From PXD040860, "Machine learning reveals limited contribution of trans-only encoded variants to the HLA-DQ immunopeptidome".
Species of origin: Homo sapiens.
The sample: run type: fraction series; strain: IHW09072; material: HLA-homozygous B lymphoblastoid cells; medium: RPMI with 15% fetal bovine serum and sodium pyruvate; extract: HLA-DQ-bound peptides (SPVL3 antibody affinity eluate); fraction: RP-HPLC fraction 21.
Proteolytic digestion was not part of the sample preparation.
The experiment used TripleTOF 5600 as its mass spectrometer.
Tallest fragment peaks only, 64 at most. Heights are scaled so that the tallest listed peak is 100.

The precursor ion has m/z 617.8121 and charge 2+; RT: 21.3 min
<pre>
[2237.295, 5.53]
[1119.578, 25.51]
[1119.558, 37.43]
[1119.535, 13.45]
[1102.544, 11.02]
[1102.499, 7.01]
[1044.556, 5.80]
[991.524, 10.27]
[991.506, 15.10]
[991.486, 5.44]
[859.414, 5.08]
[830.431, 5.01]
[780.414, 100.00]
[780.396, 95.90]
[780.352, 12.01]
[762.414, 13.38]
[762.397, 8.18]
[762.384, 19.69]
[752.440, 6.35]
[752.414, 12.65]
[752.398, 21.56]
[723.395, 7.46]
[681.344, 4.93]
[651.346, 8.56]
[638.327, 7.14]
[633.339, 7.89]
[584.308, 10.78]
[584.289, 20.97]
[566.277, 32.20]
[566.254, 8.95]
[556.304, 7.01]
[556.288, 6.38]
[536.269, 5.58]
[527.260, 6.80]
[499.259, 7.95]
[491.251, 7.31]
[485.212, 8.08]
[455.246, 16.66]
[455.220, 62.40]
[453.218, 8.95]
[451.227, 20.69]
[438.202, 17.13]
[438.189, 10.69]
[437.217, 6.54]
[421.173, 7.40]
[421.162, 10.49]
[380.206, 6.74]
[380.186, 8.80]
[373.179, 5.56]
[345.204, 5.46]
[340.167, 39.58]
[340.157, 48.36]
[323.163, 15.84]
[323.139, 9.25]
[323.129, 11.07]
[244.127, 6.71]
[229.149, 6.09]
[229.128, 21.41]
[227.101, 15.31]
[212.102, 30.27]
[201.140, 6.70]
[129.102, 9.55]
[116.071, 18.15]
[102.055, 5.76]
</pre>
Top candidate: GPGPAGFPVPNQP
Conf.: almost certain
Next best: -
Modifications: none
Mass error: -3.7 ppm
Intensity explained: 41%
Cleavages seen: 8 of 12
Protein: Phospholipid scramblase 1 (PLSCR1, O15162)
Protein positions: 55-67
Organism: Homo sapiens
Precursor neutral mass: 1233.610 Da
Residues the ladder does not order: G1-G3, P4-A5, P10-N11
Matched peaks: 780.396 -> b9 | 455.220 -> y4 | 1119.558 -> b12 | 566.277 -> b7-18 | 212.102 -> b3 | 584.289 -> b7 | 116.071 -> y1 | 438.202 -> y4-17 | 227.101 -> y2-17 | 991.506 -> b11 | 752.414 -> a9 | 1102.544 -> b12-17 | 380.186 -> b5 | 651.346 -> y6 | 762.397 -> b9-18 | 527.260 -> int. PGPAGF | 244.127 -> y2 | 437.217 -> b6 | 556.288 -> a7 | 681.344 -> b8